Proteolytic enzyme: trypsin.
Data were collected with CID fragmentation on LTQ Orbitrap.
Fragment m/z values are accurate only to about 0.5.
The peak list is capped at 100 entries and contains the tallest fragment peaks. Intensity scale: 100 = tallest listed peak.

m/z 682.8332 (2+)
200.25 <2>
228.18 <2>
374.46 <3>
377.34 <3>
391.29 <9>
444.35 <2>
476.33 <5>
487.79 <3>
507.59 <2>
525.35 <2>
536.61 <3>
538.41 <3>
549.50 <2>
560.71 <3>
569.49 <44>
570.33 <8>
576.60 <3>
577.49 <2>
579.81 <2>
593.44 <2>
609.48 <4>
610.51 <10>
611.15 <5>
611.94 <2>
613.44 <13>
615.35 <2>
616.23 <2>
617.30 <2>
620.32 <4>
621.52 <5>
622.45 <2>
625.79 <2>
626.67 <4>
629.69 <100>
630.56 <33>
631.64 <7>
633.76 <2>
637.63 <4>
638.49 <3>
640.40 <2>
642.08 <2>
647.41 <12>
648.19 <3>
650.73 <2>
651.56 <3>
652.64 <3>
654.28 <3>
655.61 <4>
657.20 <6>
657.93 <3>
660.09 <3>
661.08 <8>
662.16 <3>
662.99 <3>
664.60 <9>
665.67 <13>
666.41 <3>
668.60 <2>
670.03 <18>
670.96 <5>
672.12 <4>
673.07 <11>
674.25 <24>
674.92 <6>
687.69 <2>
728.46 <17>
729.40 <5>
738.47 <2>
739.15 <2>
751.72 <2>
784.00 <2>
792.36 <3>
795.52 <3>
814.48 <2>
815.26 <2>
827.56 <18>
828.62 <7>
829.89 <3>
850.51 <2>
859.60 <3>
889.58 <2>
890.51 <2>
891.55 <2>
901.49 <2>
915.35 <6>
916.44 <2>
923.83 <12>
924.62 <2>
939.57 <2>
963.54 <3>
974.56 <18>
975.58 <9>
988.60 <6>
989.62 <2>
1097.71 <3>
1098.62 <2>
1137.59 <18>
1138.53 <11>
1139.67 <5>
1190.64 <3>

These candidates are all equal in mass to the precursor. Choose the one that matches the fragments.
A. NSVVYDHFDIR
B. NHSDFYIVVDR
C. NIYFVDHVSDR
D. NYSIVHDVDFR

C (NIYFVDHVSDR). Number of matched b and y ions: 4 for A, 4 for B, 17 for C and 6 for D.

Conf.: 99%
Annotated peaks: 200.25: a2; 228.18: b2; 377.34: y3; 391.29: b3; 476.33: y4; 538.41: b4; 569.49: y9^2; 613.44: y5; 620.32: b5-17; 674.25: parent-18^2; 728.46: y6; 729.40: y6+i; 827.56: y7; 828.62: y7+i; 889.58: b7; 974.56: y8; 975.58: y8+i; 988.60: b8; 989.62: b8+i; 1137.59: y9; 1138.53: y9+i; 1190.64: b10